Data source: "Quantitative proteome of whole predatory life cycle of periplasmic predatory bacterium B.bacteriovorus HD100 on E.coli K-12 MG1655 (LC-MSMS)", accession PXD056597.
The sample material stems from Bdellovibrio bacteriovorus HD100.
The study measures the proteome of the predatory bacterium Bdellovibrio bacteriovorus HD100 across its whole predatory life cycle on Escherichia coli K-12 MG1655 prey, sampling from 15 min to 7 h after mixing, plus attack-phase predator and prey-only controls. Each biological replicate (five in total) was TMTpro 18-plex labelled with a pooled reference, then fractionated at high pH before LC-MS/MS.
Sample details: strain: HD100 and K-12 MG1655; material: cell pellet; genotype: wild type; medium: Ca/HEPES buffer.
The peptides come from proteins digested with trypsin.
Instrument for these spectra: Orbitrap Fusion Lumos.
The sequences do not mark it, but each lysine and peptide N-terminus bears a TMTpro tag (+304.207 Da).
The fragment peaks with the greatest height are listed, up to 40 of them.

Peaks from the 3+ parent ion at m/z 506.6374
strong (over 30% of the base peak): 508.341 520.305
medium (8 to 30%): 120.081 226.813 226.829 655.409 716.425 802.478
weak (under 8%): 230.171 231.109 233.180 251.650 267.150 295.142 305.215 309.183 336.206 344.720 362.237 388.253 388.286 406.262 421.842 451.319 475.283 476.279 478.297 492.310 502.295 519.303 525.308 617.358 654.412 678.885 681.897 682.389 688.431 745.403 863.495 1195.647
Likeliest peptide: TNPVFFGK (secure, 99%)
Modified residues: only the fixed ones
Molecular formula: C60[13C]14H114N12[15N]4O17
Bond coverage: 7 of 7
Taxon: Bdellovibrio bacteriovorus
Measured neutral mass: 1516.890 Da
Order not shown by the fragments: none
Fragment matches: y1 = 451.32; y2 = 508.34; y3 = 655.41; y4 = 802.48; b1 = 406.26; b2 = 520.31; b3 = 617.36; b4 = 716.43; b5 = 863.50; b2-H2O = 502.30; a2 = 492.31; a4 = 688.43; internal-FF-CO = 267.15; internal-FF = 295.14; immonium F = 120.08; cleaved tag = 305.22